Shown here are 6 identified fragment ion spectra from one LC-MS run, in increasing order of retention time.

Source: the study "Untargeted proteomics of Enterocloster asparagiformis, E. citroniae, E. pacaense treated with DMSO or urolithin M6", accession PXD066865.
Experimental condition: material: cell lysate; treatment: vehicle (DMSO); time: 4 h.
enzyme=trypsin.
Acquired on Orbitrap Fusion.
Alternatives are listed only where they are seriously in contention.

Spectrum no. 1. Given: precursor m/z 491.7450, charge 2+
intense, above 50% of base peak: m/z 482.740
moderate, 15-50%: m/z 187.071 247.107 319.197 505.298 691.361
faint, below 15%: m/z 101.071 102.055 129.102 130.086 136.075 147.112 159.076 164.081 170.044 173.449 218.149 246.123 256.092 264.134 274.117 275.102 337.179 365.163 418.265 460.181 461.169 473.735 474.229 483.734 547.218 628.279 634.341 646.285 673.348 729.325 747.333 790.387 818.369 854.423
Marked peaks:
y(1) 147.11
y(2) 218.15
y(3) 319.20
y(4) 418.27
y(5) 505.30
y(6) 634.34
y(7) 691.36
y(8) 854.42
y(1)-H2O 129.10
y(1)-NH3 130.09
y(7)-H2O 673.35
y(7)-H2O²⁺ 337.18
b(2)-H2O 274.12
b(2)-NH3 275.10
b(4)-H2O 460.18
b(4)-NH3 461.17
b(5)-H2O 547.22
b(6)-H2O 646.29
b(7)-H2O 747.33
b(8)-H2O 818.37
a(1) 101.07
a(2) 264.13
precursor-H2O²⁺ 482.74
internal-GE-CO 159.08
internal-GE 187.07
immonium E 102.06
immonium Y 136.08
Interpretation: QYGESVTAK - 99%
Explained intensity: 80%
Cleavages seen: 8 of 8
Source protein: Glucokinase (WMQ36_11615, A0ABV1D6L3)
Precursor neutral mass: 981.475 Da
Order not fixed by the main ion series: none

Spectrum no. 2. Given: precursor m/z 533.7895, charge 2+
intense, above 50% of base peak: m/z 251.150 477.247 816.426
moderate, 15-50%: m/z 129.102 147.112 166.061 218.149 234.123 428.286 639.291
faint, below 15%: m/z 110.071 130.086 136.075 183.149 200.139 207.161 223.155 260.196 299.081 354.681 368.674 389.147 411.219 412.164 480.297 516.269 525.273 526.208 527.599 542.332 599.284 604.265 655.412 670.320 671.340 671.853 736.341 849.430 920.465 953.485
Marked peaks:
y(1) 147.11
y(2) 218.15
y(4) 428.29
y(5) 542.33
y(6) 655.41
y(7) 816.43
y(8) 953.49
y(8)²⁺ 477.25
b(2) 251.15
b(3) 412.16
b(5) 639.29
b(6) 736.34
b(6)²⁺ 368.67
b(7) 849.43
b(8) 920.47
y(1)-H2O 129.10
y(1)-NH3 130.09
y(2)-H2O 200.14
a(2) 223.16
precursor-NH3²⁺ 525.27
internal-HC[+58.0055] 299.08
internal-C[+58.0055]LN 389.15
internal-HC[+58.0055]LN 526.21
immonium H 110.07
Interpretation: IHC[+58.0055]LNPIAK - 90%
Precursor neutral mass: 1065.564 Da

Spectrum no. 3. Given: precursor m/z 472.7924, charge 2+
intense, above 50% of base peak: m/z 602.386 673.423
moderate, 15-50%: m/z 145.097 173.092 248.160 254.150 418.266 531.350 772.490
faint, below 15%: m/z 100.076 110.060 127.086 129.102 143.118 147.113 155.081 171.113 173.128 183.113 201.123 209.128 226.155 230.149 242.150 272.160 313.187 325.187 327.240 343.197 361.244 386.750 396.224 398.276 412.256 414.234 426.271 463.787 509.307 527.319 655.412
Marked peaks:
y(1) 147.11
y(2) 248.16
y(3) 361.24
y(4) 418.27
y(5) 531.35
y(6) 602.39
y(7) 673.42
y(8) 772.49
y(8)²⁺ 386.75
b(2) 173.09
b(3) 272.16
b(4) 343.20
b(5) 414.23
b(6) 527.32
y(1)-H2O 129.10
y(2)-H2O 230.15
y(7)-H2O 655.41
b(2)-H2O 155.08
b(3)-H2O 254.15
b(4)-H2O 325.19
b(5)-H2O 396.22
b(6)-H2O 509.31
a(2) 145.10
precursor-H2O²⁺ 463.79
internal-VA-CO 143.12
internal-VA 171.11
internal-TV-CO 173.13
internal-TV-H2O 183.11
internal-TV 201.12
internal-VAA 242.15
internal-AALG 313.19
Interpretation: ATVAALGLTK - 99%
Explained intensity: 92%
Cleavages seen: 8 of 9
Source protein: Large ribosomal subunit protein uL30 (rpmD, A0A3E2V8G7)
Precursor neutral mass: 943.570 Da
Order not fixed by the main ion series: A1-T2

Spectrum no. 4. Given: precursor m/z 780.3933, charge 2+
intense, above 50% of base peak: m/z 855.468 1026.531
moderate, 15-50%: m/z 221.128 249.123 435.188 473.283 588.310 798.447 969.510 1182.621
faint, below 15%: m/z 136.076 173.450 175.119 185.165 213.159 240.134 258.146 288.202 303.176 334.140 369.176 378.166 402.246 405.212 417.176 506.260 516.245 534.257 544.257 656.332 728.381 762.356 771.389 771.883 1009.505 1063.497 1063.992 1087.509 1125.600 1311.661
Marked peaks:
y(1) 175.12
y(2) 303.18
y(3) 402.25
y(4) 473.28
y(5) 588.31
y(7) 798.45
y(8) 855.47
y(9) 969.51
y(10) 1026.53
y(11) 1125.60
y(12) 1182.62
y(13) 1311.66
y(13)²⁺ 656.33
b(2) 249.12
b(3) 378.17
b(4) 435.19
b(5) 534.26
b(11) 1087.51
y(10)-NH3 1009.51
b(4)-H2O 417.18
b(5)-H2O 516.25
a(2) 221.13
a(5) 506.26
precursor-H2O²⁺ 771.39
precursor-NH3²⁺ 771.88
internal-FEG 334.14
Interpretation: TFEGVGNGPIDAVQR - 99%
Explained intensity: 85%
Cleavages seen: 12 of 14
Precursor neutral mass: 1558.772 Da
Order not fixed by the main ion series: T1-F2, P9-I10

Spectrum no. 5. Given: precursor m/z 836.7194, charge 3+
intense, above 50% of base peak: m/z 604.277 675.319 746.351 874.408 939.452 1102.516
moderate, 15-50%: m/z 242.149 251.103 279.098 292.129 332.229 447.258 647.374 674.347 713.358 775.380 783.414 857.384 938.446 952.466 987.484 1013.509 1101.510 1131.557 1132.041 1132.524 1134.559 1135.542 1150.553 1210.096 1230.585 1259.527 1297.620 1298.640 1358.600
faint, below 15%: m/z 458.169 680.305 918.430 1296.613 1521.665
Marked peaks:
y(6) 604.28
y(7) 675.32
y(8) 746.35
y(9) 874.41
y(10) 987.48
y(11) 1150.55
b(11) 1259.53
b(12) 1358.60
b(13) 1521.67
y(9)-NH3 857.38
internal-PGC[+58.0055]AA 458.17
Interpretation: GTLDAC[+58.0055]EKYGYVYLQAAPGC[+58.0055]AAK - 90%
Source protein: Hydrolyase, tartrate beta subunit/fumarate domain protein, Fe-S type (CLOSTASPAR_01201, C0CW47)
Precursor neutral mass: 2507.136 Da

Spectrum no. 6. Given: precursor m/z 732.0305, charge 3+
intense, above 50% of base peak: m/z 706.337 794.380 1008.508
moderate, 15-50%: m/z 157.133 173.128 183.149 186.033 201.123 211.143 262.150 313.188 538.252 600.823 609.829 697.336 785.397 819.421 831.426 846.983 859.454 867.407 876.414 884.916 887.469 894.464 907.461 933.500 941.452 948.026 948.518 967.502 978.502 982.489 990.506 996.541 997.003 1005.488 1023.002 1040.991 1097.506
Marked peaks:
y(2) 262.15
y(6) 706.34
y(7) 819.42
y(8) 982.49
y(9) 1097.51
y(14)²⁺ 884.92
y(15)²⁺ 941.45
y(16)²⁺ 1005.49
y(17)²⁺ 1040.99
b(3) 313.19
y(14)-NH3²⁺ 876.41
a(2) 157.13
Interpretation: IAQLWNENKDYLSEIDSR - 99%
Explained intensity: 35%
Cleavages seen: 9 of 17
Precursor neutral mass: 2193.070 Da
Order not fixed by the main ion series: W5-K9, S13-D16, S17-R18